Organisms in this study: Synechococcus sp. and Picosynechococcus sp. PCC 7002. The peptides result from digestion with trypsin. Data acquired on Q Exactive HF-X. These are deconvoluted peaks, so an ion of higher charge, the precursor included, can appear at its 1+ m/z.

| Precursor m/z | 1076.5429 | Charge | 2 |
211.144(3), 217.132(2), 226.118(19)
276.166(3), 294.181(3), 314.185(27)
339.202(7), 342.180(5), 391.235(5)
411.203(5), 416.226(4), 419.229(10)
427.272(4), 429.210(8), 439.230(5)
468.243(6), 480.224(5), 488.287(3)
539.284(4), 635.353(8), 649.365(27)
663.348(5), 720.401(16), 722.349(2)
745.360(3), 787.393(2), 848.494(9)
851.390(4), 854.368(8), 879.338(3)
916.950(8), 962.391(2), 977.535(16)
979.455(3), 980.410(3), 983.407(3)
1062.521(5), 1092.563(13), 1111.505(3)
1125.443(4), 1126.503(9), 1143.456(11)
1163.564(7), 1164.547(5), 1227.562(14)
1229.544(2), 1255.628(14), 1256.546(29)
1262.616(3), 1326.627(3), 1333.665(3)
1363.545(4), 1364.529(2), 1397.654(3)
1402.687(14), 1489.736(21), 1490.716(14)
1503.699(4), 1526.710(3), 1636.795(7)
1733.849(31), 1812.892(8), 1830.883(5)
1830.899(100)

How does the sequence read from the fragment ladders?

A precursor at m/z 1076.5429 with charge 2+ means a neutral mass of 2151.071 Da.

The y series goes from the C-terminus, and its starting value is water plus a proton (19.018):
y2 276.166: +257.148 = a gap (could be E + K, or R + T, in either order)
y3 439.230: +163.064 = Y
y5 649.365: +210.135 = a gap (could be L/I + P, in either order)
y6 720.401: +71.036 = A
y7 848.494: +128.093 = K
y8 977.535: +129.041 = E
y9 1092.563: +115.028 = D
y10 1255.628: +163.065 = Y
y11 1402.687: +147.059 = F
y12 1489.736: +87.049 = S
y13 1636.795: +147.059 = F
y14 1733.849: +97.054 = P
y15 1830.899: +97.050 = P
Whole peptide (MH+) minus the last y ion: 321.18 = a gap, left open

With a proton (1.007) as the starting point, the b ladder from the N-terminus reads:
b ion 419.229: +418.222 = a gap, left open
b ion 663.348: +244.119 = a gap (could be F + P, or L/I + M, in either order)
b ion 1503.699: +840.351 = a gap, left open

Combined: <321.18>PPFSFYDEKA<210.135>Y<257.148>. These steps give only the mass of each gap.

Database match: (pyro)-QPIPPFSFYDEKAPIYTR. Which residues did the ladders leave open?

- (pyro)-QPI: calculated 321.169, observed 321.18
- PI: calculated 210.137, observed 210.135
- TR: calculated 257.149, observed 257.148
Whole peptide: calculated 2151.068 Da, measured 2151.071.

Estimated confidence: 0.99
Assigned peaks:
276.166 y_2
439.230 y_3
649.365 y_5
720.401 y_6
848.494 y_7
977.535 y_8
1092.563 y_9
1255.628 y_10
1402.687 y_11
1489.736 y_12
745.360 y_12 2+
1636.795 y_13
1733.849 y_14
1830.899 y_15
419.229 b_4
663.348 b_6
1503.699 b_13
1812.892 y_15-H2O
294.181 a_3
391.235 a_4
635.353 a_6
211.144 internal PI
342.180 internal PPF
429.210 internal PPFS